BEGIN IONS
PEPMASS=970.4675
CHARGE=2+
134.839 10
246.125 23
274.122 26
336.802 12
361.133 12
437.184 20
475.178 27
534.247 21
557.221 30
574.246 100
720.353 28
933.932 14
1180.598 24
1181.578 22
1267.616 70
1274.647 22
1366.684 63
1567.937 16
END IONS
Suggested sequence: SSE[Carbamidomethyl]NVVSPSYLSVSADNK
Confidence: very low, 20%
Lower-ranked matches: [Carbamidomethyl]-SSENVVSPSYLSVSADNK, very low, 15%; none of these, moderate, 65%
Precursor neutral mass: 1938.920 Da
Ions assigned for the leading candidate:
ion	m/z
b(3)+	361.133
b(4)+	475.178
y(5)+	534.247
b(5)-NH3+	557.221
b(5)+	574.246
y(7)+	720.353
y(12)+	1267.616
y(13)+	1366.684

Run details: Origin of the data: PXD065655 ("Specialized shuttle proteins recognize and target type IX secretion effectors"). Sample organism: Flavobacterium johnsoniae. Sample conditions: strain: CJ1827 (streptomycin-resistant derivative of ATCC 17061); material: cell lysate; medium: Casitone Yeast Extract (CYE); extract: anti-GFP co-immunoprecipitation after DSSO cross-linking. The proteins were cleaved with trypsin. Instrument used: Q Exactive Plus. Fragment peaks have been charge-reduced to 1+ wherever their charge could be determined.